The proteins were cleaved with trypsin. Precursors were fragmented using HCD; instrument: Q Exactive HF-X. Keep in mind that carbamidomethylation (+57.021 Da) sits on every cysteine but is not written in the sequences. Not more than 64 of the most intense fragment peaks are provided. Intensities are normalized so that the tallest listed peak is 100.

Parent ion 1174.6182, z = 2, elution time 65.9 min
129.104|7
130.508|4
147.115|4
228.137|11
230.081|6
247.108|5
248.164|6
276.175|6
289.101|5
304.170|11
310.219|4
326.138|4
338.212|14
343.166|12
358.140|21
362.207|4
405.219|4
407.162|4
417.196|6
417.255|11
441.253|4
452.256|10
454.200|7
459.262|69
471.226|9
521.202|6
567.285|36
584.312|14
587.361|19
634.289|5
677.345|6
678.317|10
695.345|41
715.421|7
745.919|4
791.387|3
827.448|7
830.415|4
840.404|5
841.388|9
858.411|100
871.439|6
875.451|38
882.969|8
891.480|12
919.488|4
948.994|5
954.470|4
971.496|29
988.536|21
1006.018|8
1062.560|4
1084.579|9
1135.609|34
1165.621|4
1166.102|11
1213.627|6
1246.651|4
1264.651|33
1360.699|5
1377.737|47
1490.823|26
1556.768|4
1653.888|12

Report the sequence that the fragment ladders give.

At charge 2+, a precursor m/z of 1174.6182 gives a neutral mass of 2347.222 Da.

y series, C-terminal residue first, counted from water plus a proton (19.018):
y1 147.115: +128.097 = K
y2 248.164: +101.049 = T
y3 362.207: +114.043 = N
y4 459.262: +97.055 = P
y5 587.361: +128.099 = K
y6 715.421: +128.060 = Q
y7 875.451: +160.030 = C(+57.02)
y8 988.536: +113.085 = L/I
y9 1135.609: +147.073 = F
y10 1264.651: +129.042 = E
y11 1377.737: +113.086 = L/I
y12 1490.823: +113.086 = L/I
y13 1653.888: +163.065 = Y
Last y ion to MH+: 694.34 = unidentified residues

b series | from N-terminus | start H+ (1.007):
b? 338.212: +337.205 = unidentified residues
b? 452.256: +114.044 = N
b? 567.285: +115.029 = D
b? 695.345: +128.060 = Q
b? 858.411: +163.066 = Y
b? 971.496: +113.085 = L/I
b? 1084.579: +113.083 = L/I
b? 1213.627: +129.048 = E
b? 1360.699: +147.072 = F

These steps get as far as (337.205 Da)NDQYLLEFLCQKPNTK, leaving the gaps open. L stands for leucine or isoleucine, which have the same mass.

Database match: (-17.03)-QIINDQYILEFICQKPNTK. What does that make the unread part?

337.205 = (-17.03)-QII (calculated 337.200)
Total: 2347.188 Da calculated, 2347.222 Da from the precursor.

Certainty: firm
Annotated peaks:
| m/z | ion |
|---|---|
| 858.411 | b7 |
| 459.262 | y4 |
| 1377.737 | y11 |
| 695.345 | b6 |
| 875.451 | y7 |
| 567.285 | b5 |
| 1135.609 | y9 |
| 1264.651 | y10 |
| 971.496 | b8 |
| 1490.823 | y12 |
| 358.140 | int. NDQ |
| 988.536 | y8 |
| 587.361 | y5 |
| 338.212 | b3 |
| 891.480 | y14(2+) |
| 343.166 | int. IND |
| 1653.888 | y13 |
| 228.137 | int. IN |
| 1166.102 | precursor-NH3(2+) |
| 452.256 | b4 |
| 678.317 | b6-NH3 |
| 471.226 | int. INDQ |
| 841.388 | b7-NH3 |
| 1084.579 | b9 |
| 1006.018 | y16(2+) |
| 882.969 | y14-NH3(2+) |
| 715.421 | y6 |
| 129.104 | y1-H2O |
| 827.448 | y13(2+) |
| 521.202 | int. NDQY |
| 230.081 | int. ND |
| 1213.627 | b10 |
| 417.196 | int. CQK |
| 248.164 | y2 |
| 948.994 | y15(2+) |
| 840.404 | b7-H2O |
| 1360.699 | b11 |
| 289.101 | int. CQ |
| 441.253 | y4-H2O |
| 1165.621 | precursor-H2O(2+) |
| 407.162 | int. DQY |
| 745.919 | y12(2+) |
| 830.415 | a7 |
| 1062.560 | y17(2+) |
| 147.115 | y1 |
| 405.219 | int. QYI |
| 954.470 | b8-NH3 |
| 362.207 | y3 |
| 310.219 | a3 |
| 1246.651 | y10-H2O |